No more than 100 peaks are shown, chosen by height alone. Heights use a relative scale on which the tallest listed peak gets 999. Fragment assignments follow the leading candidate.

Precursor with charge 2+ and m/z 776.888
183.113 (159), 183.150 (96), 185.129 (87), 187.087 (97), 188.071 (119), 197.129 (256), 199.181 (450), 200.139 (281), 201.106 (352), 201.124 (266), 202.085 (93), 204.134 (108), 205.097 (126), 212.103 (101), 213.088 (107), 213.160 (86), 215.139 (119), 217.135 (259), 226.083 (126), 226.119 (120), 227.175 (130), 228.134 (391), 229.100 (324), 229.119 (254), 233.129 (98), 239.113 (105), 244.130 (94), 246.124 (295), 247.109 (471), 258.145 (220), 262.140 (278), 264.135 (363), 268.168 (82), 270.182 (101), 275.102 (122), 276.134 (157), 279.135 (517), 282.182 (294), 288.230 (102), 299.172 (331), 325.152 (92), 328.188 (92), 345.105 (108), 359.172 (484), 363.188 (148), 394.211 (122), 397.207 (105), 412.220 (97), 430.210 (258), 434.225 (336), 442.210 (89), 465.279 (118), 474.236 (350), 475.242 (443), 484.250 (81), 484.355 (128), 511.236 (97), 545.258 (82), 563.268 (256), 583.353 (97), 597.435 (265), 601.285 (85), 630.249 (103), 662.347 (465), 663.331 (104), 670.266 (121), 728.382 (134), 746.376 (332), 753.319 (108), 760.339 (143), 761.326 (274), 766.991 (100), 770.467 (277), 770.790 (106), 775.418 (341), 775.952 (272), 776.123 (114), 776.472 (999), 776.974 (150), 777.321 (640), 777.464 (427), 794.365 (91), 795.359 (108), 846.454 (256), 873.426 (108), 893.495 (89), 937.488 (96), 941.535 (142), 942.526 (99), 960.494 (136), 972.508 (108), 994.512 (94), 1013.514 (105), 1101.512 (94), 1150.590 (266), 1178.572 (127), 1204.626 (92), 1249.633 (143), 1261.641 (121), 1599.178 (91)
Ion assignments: 244.13 is y2-H2O; 262.14 is y2; 264.14 is a2; 275.10 is b2-NH3; 299.17 is internal-NAI; 359.17 is internal-PFN; 363.19 is y3; 430.21 is internal-PFNA; 434.23 is y4; 545.26 is y5-H2O; 563.27 is y5; 662.35 is y6; 760.34 is b7-H2O; 761.33 is b7-NH3; 846.45 is y8; 873.43 is b8-H2O; 960.49 is y9; 972.51 is b9-H2O; 1204.63 is y11; 1261.64 is y12
Call: QYGPFNAIVEATDK
Match probability: 0.99
Mods: none | Elemental formula: C70H105N17O23 | Calculated mass: 1551.7569 Da | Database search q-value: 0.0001 | Measured neutral mass: 1551.761 Da

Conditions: Recorded for this sample: organism: Escherichia coli prey with Bdellovibrio bacteriovorus predator; strain: B. bacteriovorus HD100 Δbd0875 on E. coli S17-1; material: empty bdelloplasts enriched by Percoll gradient; genotype: predator deletion of bd0875 (MIDAS adhesin). The protease here was trypsin. Note that the data were acquired on Q Exactive with HCD fragmentation.